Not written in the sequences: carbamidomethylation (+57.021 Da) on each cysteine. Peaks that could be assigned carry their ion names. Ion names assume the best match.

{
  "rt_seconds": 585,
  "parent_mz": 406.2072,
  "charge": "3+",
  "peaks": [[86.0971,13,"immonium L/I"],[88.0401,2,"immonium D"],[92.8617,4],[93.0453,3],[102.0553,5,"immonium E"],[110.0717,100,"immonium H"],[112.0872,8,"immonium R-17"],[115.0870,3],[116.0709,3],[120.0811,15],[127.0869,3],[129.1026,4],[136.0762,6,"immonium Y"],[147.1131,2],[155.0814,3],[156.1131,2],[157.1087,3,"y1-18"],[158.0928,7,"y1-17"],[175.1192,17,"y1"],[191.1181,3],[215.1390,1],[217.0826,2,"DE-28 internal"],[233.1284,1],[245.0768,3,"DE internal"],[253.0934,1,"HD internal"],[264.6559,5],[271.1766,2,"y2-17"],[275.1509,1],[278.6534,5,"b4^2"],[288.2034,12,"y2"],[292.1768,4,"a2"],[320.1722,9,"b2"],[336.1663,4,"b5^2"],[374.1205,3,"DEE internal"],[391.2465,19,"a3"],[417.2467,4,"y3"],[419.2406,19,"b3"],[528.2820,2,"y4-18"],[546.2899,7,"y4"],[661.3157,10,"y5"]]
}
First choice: RYVHDEELR 0.99
Modifications: none; Chemical formula: C52H81N17O17; Error: +0.1 ppm; Matched intensity: 83%; Bond coverage: 7 of 8; Protein match: DUF1476 domain-containing protein (LMG27198_33280, A0A9W6GWQ6); Location: 41-49; Measured neutral mass: 1215.600 Da; Order not fixed by the main ion series: R1-Y2

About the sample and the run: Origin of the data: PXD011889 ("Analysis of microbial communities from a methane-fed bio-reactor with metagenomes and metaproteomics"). Experimental condition: organism: bioreactor microbial community (Methylocystis, Pseudoxanthomonas, Meiothermus); treatment: methane with selenate as electron acceptor. Cleaved with trypsin. Which instrument and fragmentation? Q Exactive Plus and HCD.